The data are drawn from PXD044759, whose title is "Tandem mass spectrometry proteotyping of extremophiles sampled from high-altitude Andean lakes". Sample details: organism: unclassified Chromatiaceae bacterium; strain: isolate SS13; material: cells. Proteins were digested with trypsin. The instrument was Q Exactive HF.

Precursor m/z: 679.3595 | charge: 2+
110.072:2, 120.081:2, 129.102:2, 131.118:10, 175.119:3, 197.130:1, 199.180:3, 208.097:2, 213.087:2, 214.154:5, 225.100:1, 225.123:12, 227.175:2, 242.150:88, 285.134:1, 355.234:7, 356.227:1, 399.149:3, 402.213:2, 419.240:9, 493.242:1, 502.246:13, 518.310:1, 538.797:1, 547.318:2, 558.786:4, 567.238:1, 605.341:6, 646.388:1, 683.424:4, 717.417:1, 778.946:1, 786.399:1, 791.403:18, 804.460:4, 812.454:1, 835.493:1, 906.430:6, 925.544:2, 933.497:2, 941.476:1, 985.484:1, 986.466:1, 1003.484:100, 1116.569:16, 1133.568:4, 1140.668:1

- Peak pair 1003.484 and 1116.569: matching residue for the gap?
  The residue mass of leucine or isoleucine (L/I) is 113.084, which matches the gap of 113.085.

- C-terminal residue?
  Residue: arginine (R).

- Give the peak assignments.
  120.081 F immonium, 175.119 y1, 197.130 VP internal, 213.087 PD internal, 214.154 a2, 225.123 b2-NH3, 242.150 b2, 355.234 b3, 399.149 PDGE internal, 402.213 y3-NH3, 419.240 y3, 493.242 y9-H2O^2, 502.246 y9^2, 518.310 y4, 558.786 y10^2, 605.341 y5, 791.403 y7, 906.430 y8, 986.466 y9-NH3, 1003.484 y9, 1116.569 y10

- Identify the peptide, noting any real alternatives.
  LQIPDGESVPFR
ID confidence: high, 99%
Next best: none

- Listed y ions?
  y1, y3, y4, y5, y7, y8, y9 and y10.